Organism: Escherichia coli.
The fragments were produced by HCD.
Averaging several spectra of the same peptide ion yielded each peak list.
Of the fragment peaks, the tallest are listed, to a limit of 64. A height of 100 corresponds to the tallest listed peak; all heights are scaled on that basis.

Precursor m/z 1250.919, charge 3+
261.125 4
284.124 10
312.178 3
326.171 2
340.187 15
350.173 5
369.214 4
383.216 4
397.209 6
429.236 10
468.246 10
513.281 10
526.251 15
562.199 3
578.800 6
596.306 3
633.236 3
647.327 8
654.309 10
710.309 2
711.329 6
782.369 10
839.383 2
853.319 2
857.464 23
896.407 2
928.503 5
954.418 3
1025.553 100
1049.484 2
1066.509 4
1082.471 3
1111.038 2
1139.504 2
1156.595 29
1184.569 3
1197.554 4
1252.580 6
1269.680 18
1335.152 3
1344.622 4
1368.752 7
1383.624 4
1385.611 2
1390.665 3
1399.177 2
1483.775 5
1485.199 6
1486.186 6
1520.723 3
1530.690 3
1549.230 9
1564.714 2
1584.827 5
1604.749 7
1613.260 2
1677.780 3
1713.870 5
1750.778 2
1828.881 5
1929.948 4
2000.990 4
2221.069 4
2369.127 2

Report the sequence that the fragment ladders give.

The precursor at m/z 1250.919 with charge 3+ has a neutral mass of 3749.735 Da.

For the y series, read from the C-terminus and start from water plus a proton (19.018):
y2 312.178: +293.160 = a gap, perhaps H + R
y3 383.216: +71.038 = A
y5 647.327: +264.111 = a gap, perhaps T + Y
y7 857.464: +210.137 = a gap, perhaps L/I + P
y8 928.503: +71.039 = A
y9 1025.553: +97.050 = P
y10 1156.595: +131.042 = M
y11 1269.680: +113.085 = L/I
y12 1368.752: +99.072 = V
y13 1483.775: +115.023 = D
y14 1584.827: +101.052 = T
y15 1713.870: +129.043 = E
y16 1828.881: +115.011 = possibly D
y17 1929.948: +101.067 = T
y18 2000.990: +71.042 = A
y20 2221.069: +220.079 = a gap, perhaps G + Y
Last y ion to MH+: 1529.67 = residues not identified by this step

b ladder, read from the N-terminal end, beginning with a proton (1.007):
b? 284.124: +283.117 = a gap, perhaps P + W
b? 397.209: +113.085 = L/I
b? 526.251: +129.042 = E
b? 654.309: +128.058 = Q
b? 711.329: +57.020 = G
b? 782.369: +71.040 = A
b? 839.383: +57.014 = G
b? 954.418: +115.035 = D
b? 1082.471: +128.053 = Q
b? 1139.504: +57.033 = G
b? 1252.580: +113.076 = L/I
b? 1383.624: +131.044 = M
b? 1530.690: +147.066 = F
b? 1750.778: +220.088 = a gap, perhaps G + Y

From these steps alone: [283.117]LEQGAGDQGLMF[220.088]AT[115.011]ETDVLMPA[210.137][264.111]A[293.160]. Mass does not tell L from I, so L stands for either.

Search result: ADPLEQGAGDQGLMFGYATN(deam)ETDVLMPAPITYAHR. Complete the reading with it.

283.117 = ADP (calculated 283.117)
220.088 = GY (calculated 220.085)
115.011 = N(deam) (calculated 115.027)
210.137 = PI (calculated 210.137)
264.111 = TY (calculated 264.111)
293.160 = HR (calculated 293.160)
Peptide mass: 3749.734 Da (calculated).

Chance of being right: 99%
Assignments: 284.124 -> b3 | 312.178 -> y2 | 326.171 -> internal-DPL | 340.187 -> internal-PLE | 369.214 -> a4 | 383.216 -> y3 | 397.209 -> b4 | 429.236 -> y7²⁺ | 468.246 -> internal-PLEQ | 513.281 -> y9²⁺ | 526.251 -> b5 | 578.800 -> y10²⁺ | 596.306 -> internal-PLEQGA | 647.327 -> y5 | 654.309 -> b6 | 711.329 -> b7 | 782.369 -> b8 | 839.383 -> b9 | 857.464 -> y7 | 928.503 -> y8 | 954.418 -> b10 | 1025.553 -> y9 | 1082.471 -> b11 | 1111.038 -> y20²⁺ | 1139.504 -> b12 | 1156.595 -> y10 | 1184.569 -> y21²⁺ | 1252.580 -> b13 | 1269.680 -> y11 | 1335.152 -> y24²⁺ | 1368.752 -> y12 | 1383.624 -> b14 | 1390.665 -> y25-NH3²⁺ | 1399.177 -> y25²⁺ | 1483.775 -> y13 | 1485.199 -> y27²⁺ | 1520.723 -> y28²⁺ | 1530.690 -> b15 | 1549.230 -> y29²⁺ | 1584.827 -> y14 | 1604.749 -> y30-NH3²⁺ | 1613.260 -> y30²⁺ | 1677.780 -> y31²⁺ | 1713.870 -> y15 | 1750.778 -> b17 | 1828.881 -> y16 | 1929.948 -> y17 | 2000.990 -> y18 | 2221.069 -> y20